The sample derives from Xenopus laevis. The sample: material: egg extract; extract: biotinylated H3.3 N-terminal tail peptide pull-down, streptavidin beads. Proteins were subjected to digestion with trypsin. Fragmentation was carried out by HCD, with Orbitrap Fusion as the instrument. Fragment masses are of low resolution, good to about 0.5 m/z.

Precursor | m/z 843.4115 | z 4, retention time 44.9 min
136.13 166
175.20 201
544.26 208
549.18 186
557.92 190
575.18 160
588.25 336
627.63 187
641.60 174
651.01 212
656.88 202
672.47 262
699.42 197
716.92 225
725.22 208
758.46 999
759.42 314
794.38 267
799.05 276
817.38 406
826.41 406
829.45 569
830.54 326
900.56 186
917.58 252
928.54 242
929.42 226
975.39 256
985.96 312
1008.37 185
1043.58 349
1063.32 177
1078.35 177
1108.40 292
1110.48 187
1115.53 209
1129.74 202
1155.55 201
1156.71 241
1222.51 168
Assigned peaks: none
Sequence: unknown
Neutral mass: 3369.617 Da